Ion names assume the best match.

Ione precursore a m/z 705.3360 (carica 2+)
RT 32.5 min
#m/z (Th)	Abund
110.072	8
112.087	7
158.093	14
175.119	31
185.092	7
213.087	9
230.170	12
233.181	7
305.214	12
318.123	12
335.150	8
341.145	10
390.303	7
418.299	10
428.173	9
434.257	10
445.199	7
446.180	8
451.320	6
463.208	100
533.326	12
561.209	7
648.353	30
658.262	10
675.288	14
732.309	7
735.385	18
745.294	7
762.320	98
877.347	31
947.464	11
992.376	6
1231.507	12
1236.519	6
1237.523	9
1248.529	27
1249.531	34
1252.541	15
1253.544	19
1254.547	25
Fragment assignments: Imm-R-NH3 112.087, y1-NH3 158.093, y1 175.119, int. SP 185.092, int. PD 213.087, whole tag 305.214, y2-NH3 318.123, y2 335.150, int. PDQ 341.145, a1 390.303, b1 418.299, y3-H2O 445.199, y3-NH3 446.180, y3 463.208, b2 533.326, y4-NH3 561.209, b3 648.353, y5-NH3 658.262, y5 675.288, b4 735.385, y6-NH3 745.294, y6 762.320, y7 877.347, b6 947.464, y8 992.376
Candidate: (tmtpro)-LDDSPDQC(cam)R
Certainty: very strong, 99%
Modified residues: a TMTpro tag on the N-terminus and carbamidomethylation on C8; Chemical formula: C50[13C]7H93N15[15N]2O22S; Calculated mass: 1408.6577 Da; Precursor error: -0.2 ppm; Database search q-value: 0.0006; Species: Homo sapiens; Neutral mass: 1408.657 Da

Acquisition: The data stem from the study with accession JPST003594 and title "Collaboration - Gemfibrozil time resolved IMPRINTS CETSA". This one is from Homo sapiens. Sample details: strain: PC3; fraction: 18. Digestion was done with trypsin. Data were collected with HCD fragmentation on Q Exactive.